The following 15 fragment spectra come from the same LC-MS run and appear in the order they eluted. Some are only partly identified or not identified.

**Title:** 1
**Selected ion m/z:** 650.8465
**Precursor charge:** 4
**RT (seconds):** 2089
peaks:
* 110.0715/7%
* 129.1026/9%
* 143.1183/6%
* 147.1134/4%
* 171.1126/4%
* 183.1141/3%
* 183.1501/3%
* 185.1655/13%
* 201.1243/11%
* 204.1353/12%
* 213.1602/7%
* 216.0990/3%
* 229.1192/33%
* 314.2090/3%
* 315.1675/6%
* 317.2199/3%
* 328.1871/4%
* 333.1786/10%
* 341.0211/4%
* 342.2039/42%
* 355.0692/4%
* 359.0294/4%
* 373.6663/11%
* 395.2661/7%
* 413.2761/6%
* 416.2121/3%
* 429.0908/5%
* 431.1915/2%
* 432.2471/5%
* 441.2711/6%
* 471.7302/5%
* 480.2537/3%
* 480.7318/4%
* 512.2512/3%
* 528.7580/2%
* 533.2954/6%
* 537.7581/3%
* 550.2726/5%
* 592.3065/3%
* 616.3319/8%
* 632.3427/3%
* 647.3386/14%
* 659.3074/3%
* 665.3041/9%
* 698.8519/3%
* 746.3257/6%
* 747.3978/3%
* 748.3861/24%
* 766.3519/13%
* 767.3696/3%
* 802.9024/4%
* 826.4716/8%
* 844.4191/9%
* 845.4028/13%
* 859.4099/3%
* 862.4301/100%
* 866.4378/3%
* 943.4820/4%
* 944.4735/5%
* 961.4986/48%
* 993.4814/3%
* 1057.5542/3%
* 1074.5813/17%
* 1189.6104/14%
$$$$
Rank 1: no reliable match

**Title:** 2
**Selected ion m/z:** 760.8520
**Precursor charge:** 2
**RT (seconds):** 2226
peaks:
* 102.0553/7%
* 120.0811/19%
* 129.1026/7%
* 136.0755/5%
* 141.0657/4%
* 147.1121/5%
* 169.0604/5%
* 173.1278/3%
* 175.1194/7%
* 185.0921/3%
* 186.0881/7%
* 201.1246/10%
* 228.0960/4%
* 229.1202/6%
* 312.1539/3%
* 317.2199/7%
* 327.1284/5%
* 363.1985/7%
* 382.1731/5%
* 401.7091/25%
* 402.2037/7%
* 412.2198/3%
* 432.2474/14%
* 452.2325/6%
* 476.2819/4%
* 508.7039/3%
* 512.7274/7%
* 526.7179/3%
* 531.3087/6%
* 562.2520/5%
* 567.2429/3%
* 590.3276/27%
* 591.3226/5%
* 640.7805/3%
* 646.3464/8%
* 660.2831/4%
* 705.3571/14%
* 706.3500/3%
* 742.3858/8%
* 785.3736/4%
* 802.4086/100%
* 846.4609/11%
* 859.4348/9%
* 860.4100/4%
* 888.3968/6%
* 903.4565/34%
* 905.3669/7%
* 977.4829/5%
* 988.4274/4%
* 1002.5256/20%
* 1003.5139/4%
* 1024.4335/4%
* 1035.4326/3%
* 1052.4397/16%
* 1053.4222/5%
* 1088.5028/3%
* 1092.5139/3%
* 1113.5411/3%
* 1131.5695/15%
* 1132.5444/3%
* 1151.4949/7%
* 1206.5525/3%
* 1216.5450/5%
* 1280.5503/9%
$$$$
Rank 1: ANENDMSIDVN[Deamidated]GIK (probable, 90%)
Organism: Saccharomyces cerevisiae
Matched peaks: y4 at 432.2474; y8 at 846.4609; y7-NH3 at 742.3858; y6 at 646.3464; b2 at 186.0881; imm. E at 102.0553; y1-H2O at 129.1026; y3 at 317.2199; y5 at 531.3087; y9 at 977.4829; y1 at 147.1121; b2-NH3 at 169.0604; y11 at 1206.5525; y10 at 1092.5139

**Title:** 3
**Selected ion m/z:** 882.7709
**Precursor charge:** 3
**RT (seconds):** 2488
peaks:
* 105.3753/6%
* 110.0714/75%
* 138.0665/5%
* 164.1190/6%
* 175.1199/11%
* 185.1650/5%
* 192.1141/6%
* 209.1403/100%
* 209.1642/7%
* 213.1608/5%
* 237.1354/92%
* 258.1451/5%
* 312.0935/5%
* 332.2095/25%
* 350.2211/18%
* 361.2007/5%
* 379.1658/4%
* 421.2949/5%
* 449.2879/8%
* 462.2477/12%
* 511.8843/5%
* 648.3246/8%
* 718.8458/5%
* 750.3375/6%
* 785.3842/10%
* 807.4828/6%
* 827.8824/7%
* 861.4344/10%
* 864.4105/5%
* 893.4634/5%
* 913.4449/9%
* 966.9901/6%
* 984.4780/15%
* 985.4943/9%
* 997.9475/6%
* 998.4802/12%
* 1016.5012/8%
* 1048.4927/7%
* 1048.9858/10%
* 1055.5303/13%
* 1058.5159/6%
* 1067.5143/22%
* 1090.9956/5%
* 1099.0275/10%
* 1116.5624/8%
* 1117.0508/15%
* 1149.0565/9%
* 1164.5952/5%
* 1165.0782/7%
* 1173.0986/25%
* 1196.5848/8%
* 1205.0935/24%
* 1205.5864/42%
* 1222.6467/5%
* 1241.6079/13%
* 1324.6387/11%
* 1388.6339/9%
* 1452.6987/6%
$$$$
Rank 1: HVIVTTGVGQHQM[Oxidation]WAAQHWTWR at M+1 (uncertain, 60%); alternatively HVIVTTGVGQHQ[Deamidated]M[Oxidation]WAAQHWTWR (outside chance, 25%); alternatively something unlisted (outside chance, 15%)
Organism: Saccharomyces cerevisiae
Matched peaks, taking the likeliest candidate: a2 at 209.1403; b2 at 237.1354; imm. H at 110.0714; y20++ M+1 at 1205.5864; b3-H2O at 332.2095; y20-CH4SO++ at 1173.0986; y20++ at 1205.0935; b3 at 350.2211; y7 at 984.4780; y9 at 1241.6079; y8 at 1055.5303; y3 at 462.2477; y10-CH4SO at 1324.6387; y1 at 175.1199; y18++ at 1099.0275; y17++ M+1 at 1048.9858; y5 at 785.3842; y10 at 1388.6339; y6 at 913.4449; y4 at 648.3246; b4 at 449.2879; y20-NH3++ at 1196.5848; y17++ at 1048.4927; y11-CH4SO at 1452.6987; b8 at 807.4828; y11-NH3++ at 750.3375; int. TGV at 258.1451; y2 at 361.2007; int. VI at 213.1608; int. VI-CO at 185.1650; a4 at 421.2949

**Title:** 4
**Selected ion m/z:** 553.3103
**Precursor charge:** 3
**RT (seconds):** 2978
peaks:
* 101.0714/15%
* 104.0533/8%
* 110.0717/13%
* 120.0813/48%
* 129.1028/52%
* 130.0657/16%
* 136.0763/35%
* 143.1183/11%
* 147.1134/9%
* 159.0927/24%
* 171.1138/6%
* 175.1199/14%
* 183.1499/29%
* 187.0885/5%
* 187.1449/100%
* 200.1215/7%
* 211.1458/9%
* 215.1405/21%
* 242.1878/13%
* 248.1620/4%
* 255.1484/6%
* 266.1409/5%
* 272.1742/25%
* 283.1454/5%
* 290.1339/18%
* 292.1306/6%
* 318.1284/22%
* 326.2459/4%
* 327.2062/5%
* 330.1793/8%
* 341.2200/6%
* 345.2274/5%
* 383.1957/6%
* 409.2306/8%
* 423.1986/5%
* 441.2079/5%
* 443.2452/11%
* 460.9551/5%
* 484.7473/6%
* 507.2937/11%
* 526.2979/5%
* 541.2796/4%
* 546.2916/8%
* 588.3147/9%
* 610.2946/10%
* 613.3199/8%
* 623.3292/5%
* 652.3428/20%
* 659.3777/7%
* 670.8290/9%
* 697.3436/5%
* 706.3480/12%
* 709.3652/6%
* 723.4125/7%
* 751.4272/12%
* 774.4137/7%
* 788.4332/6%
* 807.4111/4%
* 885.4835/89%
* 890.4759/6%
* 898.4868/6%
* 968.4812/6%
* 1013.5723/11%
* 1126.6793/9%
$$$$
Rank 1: TIMWLKPTVNEVAR (secure, 99%)
Organism: Saccharomyces cerevisiae
Matched peaks: a2 at 187.1449; y8 at 885.4835; imm. W at 159.0927; b2 at 215.1405; y1 at 175.1199; y9++ at 507.2937; y9 at 1013.5723; y8++ at 443.2452; y5 at 588.3147; imm. M at 104.0533; y7 at 788.4332; int. KPT at 327.2062; y3 at 345.2274

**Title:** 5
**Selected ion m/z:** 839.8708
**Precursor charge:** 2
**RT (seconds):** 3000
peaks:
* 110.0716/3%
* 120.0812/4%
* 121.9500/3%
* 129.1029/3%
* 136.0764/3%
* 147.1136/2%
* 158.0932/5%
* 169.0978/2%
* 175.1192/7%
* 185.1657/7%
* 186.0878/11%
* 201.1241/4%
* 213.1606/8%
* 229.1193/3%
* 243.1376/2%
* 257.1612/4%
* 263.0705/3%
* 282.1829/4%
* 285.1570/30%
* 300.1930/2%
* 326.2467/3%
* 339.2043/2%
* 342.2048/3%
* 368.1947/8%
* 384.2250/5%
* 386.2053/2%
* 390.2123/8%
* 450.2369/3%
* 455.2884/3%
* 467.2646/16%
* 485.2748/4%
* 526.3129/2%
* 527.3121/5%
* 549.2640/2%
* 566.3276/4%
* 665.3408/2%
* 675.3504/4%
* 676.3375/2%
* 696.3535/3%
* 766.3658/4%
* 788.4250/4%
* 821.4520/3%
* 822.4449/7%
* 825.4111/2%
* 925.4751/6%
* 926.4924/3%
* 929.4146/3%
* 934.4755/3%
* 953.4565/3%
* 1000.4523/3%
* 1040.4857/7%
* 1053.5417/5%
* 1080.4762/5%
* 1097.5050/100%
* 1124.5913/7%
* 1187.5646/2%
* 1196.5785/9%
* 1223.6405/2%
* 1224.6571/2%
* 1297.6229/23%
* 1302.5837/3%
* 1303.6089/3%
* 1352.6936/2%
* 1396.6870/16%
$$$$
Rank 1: VEM[Oxidation]DFSQEYMNLR at M+1 (probable, 90%)
Organism: Saccharomyces cerevisiae
Matched peaks: y8 at 1040.4857; y1 at 175.1192; y1-NH3 at 158.0932; imm. F at 120.0812; a2 at 201.1241; y5 at 696.3535; imm. Y at 136.0764; y7 at 953.4565; y10 at 1302.5837; b2 at 229.1193; y9 at 1187.5646

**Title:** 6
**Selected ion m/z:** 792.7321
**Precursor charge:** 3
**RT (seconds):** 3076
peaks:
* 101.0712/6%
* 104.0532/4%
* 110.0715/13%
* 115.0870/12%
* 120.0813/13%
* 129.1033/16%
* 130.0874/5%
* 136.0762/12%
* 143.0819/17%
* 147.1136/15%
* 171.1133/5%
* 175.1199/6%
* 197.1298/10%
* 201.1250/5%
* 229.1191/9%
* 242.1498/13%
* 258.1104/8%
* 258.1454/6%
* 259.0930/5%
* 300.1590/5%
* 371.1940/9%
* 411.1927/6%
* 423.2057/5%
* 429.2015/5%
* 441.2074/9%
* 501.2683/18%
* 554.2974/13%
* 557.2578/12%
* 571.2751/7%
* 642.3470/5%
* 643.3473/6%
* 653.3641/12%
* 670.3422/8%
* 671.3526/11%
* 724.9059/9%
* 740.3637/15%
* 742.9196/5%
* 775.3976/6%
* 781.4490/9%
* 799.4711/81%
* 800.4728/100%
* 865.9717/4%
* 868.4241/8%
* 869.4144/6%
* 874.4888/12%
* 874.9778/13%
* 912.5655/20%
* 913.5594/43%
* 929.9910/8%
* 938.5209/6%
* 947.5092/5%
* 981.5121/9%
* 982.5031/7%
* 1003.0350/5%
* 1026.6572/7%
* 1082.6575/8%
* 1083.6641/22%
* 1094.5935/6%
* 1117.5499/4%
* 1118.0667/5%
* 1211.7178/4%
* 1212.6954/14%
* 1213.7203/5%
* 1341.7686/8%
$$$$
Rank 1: AADNEQWLETLRPITHPEQK (probable, 90%)
Organism: Saccharomyces cerevisiae
Matched peaks: y4 at 501.2683; b2 at 143.0819; y1-H2O at 129.1033; y1 at 147.1136; imm. H at 110.0715; a2 at 115.0870; y14++ at 874.4888; y12++ at 724.9059; y13++ at 781.4490; y15-NH3++ at 929.9910; b3 at 258.1104; y2-NH3 at 258.1454; y15++ at 938.5209; imm. Q at 101.0712; y1-NH3 at 130.0874; y16++ at 1003.0350; y14-NH3++ at 865.9717; y18++ at 1117.5499

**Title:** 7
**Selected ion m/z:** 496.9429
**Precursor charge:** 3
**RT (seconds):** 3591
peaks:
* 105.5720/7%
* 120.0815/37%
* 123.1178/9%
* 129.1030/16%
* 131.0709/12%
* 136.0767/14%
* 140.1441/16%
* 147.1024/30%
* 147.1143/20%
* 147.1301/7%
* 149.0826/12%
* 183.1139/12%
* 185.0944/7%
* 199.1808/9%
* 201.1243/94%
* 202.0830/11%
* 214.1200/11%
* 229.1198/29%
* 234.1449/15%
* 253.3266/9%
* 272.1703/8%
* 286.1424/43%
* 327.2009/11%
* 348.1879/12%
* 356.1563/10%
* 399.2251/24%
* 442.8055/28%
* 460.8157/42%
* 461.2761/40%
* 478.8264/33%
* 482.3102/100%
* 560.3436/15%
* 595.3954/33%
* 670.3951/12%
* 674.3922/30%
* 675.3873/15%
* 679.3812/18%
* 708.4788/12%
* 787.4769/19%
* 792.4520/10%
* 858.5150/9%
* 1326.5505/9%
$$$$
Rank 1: DLVSNTAINVLNSK at M+1 (secure, 99%)
Organism: Saccharomyces cerevisiae
Matched peaks: a2 at 201.1243; y4 at 461.2761; y6 at 674.3922; b2 at 229.1198; y1 at 147.1143; y7 at 787.4769; y1-H2O at 129.1030; y5 at 560.3436; y2 at 234.1449; y3 at 348.1879; y8 at 858.5150

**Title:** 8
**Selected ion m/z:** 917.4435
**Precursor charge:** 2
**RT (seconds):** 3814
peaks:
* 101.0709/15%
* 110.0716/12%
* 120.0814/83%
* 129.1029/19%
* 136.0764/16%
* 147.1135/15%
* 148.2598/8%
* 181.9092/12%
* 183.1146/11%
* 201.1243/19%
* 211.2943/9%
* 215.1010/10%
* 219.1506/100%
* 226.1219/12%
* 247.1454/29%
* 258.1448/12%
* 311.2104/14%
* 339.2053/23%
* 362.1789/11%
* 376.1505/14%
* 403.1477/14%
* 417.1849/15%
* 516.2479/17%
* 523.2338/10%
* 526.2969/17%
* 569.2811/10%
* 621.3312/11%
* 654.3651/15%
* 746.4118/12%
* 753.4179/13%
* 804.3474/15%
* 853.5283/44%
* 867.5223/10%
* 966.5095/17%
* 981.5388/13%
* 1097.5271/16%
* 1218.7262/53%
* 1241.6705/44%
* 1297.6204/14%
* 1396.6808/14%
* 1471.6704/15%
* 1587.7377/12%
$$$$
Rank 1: FVDDDPYDLVQHLEK at M+1 (secure, 99%)
Organism: Saccharomyces cerevisiae
Matched peaks: a2 at 219.1506; imm. F at 120.0814; y10 at 1241.6705; b2 at 247.1454; y1-H2O at 129.1029; y4 at 526.2969; imm. Y at 136.0764; imm. Q at 101.0709; y5 at 654.3651; y1 at 147.1135; int. DPY at 376.1505; y8 at 981.5388; y6 at 753.4179; imm. H at 110.0716; y2-H2O at 258.1448; y10++ at 621.3312

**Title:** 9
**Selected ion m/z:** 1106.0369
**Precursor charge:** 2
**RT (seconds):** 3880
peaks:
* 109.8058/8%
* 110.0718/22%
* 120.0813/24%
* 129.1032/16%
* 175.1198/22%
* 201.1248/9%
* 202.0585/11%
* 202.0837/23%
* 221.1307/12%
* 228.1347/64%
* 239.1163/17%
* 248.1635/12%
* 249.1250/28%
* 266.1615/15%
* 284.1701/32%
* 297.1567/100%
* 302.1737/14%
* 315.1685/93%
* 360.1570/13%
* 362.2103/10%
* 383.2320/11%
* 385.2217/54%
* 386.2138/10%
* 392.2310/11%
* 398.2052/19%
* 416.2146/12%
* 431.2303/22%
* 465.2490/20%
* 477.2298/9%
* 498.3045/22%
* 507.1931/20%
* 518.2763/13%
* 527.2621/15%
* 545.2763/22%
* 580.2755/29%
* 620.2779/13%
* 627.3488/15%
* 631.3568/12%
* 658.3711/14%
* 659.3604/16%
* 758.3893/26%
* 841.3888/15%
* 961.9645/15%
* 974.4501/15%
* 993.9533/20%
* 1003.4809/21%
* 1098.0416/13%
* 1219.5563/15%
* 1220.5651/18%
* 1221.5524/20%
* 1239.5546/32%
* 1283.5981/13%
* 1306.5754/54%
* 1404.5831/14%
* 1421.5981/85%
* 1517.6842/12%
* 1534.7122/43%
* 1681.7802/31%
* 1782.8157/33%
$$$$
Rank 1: INSITFLDSSENMMEITHK at M+1 (secure, 99%)
Organism: Saccharomyces cerevisiae
Matched peaks: b3-H2O at 297.1567; b3 at 315.1685; y12 at 1421.5981; b2 at 228.1347; y11 at 1306.5754; y3 at 385.2217; y13 at 1534.7122; y15 at 1782.8157; y2 at 284.1701; y14 at 1681.7802; int. TF at 249.1250; y6 at 758.3893; imm. F at 120.0813; int. NS at 202.0837; imm. H at 110.0718; y4 at 498.3045; y8 at 1003.4809; y10 M+1 at 1220.5651; int. TH at 239.1163; y1-H2O at 129.1032; y10 at 1219.5563; y5 at 627.3488; y2-H2O at 266.1615; y14++ at 841.3888; b6-H2O at 658.3711; y12-NH3 at 1404.5831; int. SIT at 302.1737; int. NSIT at 416.2146; y13-NH3 at 1517.6842; int. TF-CO at 221.1307; int. ITF at 362.2103; int. SI at 201.1248

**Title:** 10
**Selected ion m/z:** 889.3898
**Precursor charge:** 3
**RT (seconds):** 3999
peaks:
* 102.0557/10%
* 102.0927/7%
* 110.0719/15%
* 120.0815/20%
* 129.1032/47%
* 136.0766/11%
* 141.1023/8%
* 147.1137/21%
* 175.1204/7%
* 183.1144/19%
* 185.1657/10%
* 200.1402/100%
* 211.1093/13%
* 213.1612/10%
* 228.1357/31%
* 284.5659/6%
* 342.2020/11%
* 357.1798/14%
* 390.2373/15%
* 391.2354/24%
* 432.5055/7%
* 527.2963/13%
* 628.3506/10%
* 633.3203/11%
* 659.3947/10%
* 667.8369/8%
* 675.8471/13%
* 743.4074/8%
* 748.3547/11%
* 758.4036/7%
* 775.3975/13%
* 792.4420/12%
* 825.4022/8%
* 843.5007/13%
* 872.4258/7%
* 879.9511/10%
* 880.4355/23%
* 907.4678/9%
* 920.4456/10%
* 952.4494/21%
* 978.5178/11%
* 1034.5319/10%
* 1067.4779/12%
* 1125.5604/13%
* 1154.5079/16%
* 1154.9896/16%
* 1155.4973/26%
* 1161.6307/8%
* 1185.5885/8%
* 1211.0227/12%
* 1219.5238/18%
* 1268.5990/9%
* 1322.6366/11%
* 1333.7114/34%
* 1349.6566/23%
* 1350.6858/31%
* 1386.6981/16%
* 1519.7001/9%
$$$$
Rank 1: NLESFNDYYHDLSDGFDQDSGVK at M+1 (probable, 90%)
Organism: Saccharomyces cerevisiae
Matched peaks: a2 at 200.1402; y1-H2O at 129.1032; b2 at 228.1357; y20++ M+1 at 1155.4973; y1 at 147.1137; y9 at 952.4494; imm. F at 120.0815; y21++ at 1219.5238; y11 at 1154.5079; y20++ at 1154.9896; y4 at 390.2373; imm. H at 110.0719; b3 at 357.1798; b2-NH3 at 211.1093; y10 at 1067.4779; y7 at 748.3547; imm. Y at 136.0766; y6 at 633.3203; imm. E at 102.0557

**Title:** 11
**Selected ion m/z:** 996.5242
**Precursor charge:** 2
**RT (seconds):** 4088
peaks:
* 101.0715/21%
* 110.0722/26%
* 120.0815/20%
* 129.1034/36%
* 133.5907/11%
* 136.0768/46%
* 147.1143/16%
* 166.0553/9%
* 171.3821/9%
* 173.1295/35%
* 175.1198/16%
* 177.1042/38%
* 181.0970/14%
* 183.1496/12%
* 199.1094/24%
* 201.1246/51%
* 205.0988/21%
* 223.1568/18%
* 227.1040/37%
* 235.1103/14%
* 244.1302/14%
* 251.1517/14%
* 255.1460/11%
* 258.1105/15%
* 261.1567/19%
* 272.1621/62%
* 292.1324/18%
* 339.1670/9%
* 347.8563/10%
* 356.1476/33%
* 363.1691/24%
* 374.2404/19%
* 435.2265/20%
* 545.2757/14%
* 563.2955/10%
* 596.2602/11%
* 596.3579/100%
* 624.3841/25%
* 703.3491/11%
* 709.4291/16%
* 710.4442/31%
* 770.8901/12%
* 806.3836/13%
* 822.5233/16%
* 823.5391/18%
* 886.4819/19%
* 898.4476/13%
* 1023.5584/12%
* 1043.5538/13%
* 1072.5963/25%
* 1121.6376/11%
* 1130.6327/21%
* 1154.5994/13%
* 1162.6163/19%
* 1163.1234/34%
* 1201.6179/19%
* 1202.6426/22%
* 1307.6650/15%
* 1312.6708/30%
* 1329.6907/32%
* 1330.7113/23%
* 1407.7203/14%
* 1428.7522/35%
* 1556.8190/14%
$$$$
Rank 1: SIAYQVQESVFDHIINK at M+1 (secure, 99%)
Organism: Saccharomyces cerevisiae
Matched peaks: b3 at 272.1621; b2 at 201.1246; imm. Y at 136.0768; y1-H2O at 129.1034; a2 at 173.1295; y12 at 1428.7522; y11 at 1329.6907; y11-NH3 at 1312.6708; imm. H at 110.0722; y9 at 1072.5963; y5 at 624.3841; int. AYQ at 363.1691; imm. Q at 101.0715; imm. F at 120.0815; b4 at 435.2265; y2 at 261.1567; y3 at 374.2404; y7 at 886.4819; y10 at 1201.6179; y1 at 147.1143; y2-NH3 at 244.1302; b5-H2O at 545.2757; y13 at 1556.8190

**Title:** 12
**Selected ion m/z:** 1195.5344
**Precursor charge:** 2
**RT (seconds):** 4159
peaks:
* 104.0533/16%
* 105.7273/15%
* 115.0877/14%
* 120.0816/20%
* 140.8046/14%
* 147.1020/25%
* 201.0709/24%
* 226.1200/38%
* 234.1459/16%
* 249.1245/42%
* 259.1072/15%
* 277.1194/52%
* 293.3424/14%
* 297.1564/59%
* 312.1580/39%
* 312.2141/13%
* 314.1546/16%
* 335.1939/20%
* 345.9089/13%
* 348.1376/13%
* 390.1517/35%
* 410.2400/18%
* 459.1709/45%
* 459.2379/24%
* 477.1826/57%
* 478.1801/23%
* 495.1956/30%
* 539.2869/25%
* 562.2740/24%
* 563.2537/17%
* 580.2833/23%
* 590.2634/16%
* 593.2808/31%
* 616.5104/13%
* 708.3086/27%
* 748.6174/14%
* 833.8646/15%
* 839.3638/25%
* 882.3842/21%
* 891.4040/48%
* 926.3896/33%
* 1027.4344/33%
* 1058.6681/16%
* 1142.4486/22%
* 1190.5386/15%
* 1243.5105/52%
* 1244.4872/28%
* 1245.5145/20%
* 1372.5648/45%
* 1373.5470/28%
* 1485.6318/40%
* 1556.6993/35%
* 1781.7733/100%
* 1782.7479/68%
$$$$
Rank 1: EFMSLPQALETDTSMDEETSK at M+1 (secure, 99%)
Organism: Saccharomyces cerevisiae
Matched peaks: y16 at 1781.7733; int. PQA at 297.1564; b4-H2O at 477.1826; b2 at 277.1194; y11 at 1243.5105; y16++ at 891.4040; y12 at 1372.5648; a2 at 249.1245; y13 at 1485.6318; int. PQ at 226.1200; y14 at 1556.6993; b3-H2O at 390.1517; y8 at 926.3896; y9 at 1027.4344; y5 at 593.2808; b4 at 495.1956; y6 at 708.3086; y7 at 839.3638; int. PQALE at 539.2869; y10 at 1142.4486; y16-H2O++ at 882.3842; y3 at 335.1939; imm. F at 120.0816; int. LPQA at 410.2400; b5-H2O at 590.2634; imm. M at 104.0533; y2 at 234.1459; y15-H2O++ at 833.8646; b2-H2O at 259.1072

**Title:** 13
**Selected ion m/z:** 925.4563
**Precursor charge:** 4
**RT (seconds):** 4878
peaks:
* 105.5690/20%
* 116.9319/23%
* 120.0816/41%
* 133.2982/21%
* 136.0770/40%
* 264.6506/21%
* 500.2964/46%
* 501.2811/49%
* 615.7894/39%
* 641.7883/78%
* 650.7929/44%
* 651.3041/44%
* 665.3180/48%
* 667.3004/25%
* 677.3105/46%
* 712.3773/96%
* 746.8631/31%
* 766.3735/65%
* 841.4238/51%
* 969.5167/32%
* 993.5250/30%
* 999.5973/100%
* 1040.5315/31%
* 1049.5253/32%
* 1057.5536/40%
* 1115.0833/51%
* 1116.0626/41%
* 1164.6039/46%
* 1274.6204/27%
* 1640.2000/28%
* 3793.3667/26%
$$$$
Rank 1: HHQTYVN[Deamidated]GFNTAVDQFQELSDLLAKEPSPANAR (favoured, 75%); alternatively HHQTYVNGFN[Deamidated]TAVDQFQELSDLLAKEPSPANAR (outside chance, 15%)
Organism: Saccharomyces cerevisiae
Matched peaks, taking the likeliest candidate: y7 at 712.3773; b11-H2O++ at 641.7883; b6 at 766.3735; y8 at 841.4238; b12-H2O++ at 677.3105; y21++ at 1164.6039; b11++ at 650.7929; imm. F at 120.0816; y19++ at 1057.5536; imm. Y at 136.0770; y9 at 969.5167; y18++ at 993.5250; b5 at 667.3004; y5++ at 264.6506

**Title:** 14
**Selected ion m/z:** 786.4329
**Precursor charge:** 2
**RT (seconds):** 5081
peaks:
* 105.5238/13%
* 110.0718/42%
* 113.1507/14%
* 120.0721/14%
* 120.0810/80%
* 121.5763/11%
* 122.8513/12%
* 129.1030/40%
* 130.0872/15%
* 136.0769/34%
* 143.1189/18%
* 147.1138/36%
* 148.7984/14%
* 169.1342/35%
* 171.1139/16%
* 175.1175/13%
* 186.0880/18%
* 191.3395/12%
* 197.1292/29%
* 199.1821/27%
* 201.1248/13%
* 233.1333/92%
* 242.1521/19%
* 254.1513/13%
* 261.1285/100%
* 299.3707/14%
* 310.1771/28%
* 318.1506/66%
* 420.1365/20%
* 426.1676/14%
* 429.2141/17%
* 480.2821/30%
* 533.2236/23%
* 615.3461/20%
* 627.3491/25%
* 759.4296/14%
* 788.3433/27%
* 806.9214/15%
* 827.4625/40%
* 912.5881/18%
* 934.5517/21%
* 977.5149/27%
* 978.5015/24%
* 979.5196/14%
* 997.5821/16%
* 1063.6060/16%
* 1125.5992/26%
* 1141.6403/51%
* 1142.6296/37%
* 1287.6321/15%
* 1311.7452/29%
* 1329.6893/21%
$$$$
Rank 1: M[Oxidation]LGLGSAVSLFGIYK (secure, 99%)
Organism: Saccharomyces cerevisiae
Matched peaks: b2 at 261.1285; a2 at 233.1333; imm. F at 120.0810; b3 at 318.1506; y11 at 1141.6403; y7 at 827.4625; y1-H2O at 129.1030; y1 at 147.1138; imm. Y at 136.0769; y4 at 480.2821; y13 at 1311.7452; b2-CH4SO at 197.1292; y2 at 310.1771; y5 at 627.3491; int. LG-CO at 143.1189; y9 at 997.5821; int. LG at 171.1139; y1-NH3 at 130.0872; int. SL at 201.1248; b3-CH4SO at 254.1513

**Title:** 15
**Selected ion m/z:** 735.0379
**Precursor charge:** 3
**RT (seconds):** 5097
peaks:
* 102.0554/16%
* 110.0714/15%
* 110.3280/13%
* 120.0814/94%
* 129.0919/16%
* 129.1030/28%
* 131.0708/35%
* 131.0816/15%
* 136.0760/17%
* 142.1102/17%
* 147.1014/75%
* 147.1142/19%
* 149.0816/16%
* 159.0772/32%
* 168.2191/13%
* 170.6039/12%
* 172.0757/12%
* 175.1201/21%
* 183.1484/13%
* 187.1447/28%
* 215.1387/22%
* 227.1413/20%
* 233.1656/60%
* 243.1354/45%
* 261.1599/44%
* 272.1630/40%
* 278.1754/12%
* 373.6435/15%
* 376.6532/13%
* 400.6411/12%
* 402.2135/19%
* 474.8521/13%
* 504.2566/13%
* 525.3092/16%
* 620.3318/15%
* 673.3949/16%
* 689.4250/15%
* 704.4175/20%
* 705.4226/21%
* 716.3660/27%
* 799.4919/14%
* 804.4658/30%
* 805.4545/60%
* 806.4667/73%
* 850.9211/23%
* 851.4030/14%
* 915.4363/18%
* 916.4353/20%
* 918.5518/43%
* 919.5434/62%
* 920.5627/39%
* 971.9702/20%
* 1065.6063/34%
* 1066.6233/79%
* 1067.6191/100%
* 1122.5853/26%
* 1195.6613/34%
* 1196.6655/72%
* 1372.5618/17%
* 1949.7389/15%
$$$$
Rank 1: LFLEDETTEGIIM[Oxidation]LGEIGGK and a sodium ion in place of a proton (+21.982 Da), position not fixed by the fragments (uncertain, 40%); alternatively something unlisted (uncertain, 60%)
Matched peaks: imm. F at 120.0814; a2 at 233.1656; y5-H2O++ at 243.1354; b2 at 261.1599; y1-H2O at 129.1030; y16++ at 850.9211; y18++ at 971.9702; y1 at 147.1142; y8-NH3++ at 402.2135; y17++ at 915.4363; y7 at 673.3949; imm. E at 102.0554; y3++ at 131.0816

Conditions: Sample origin: Saccharomyces cerevisiae. The sample: material: mitochondria; genotype: wild type; method: Orbitrap Exploris 480, DDA positive mode. The proteins had been digested by trypsin. Tandem mass spectra were obtained by HCD.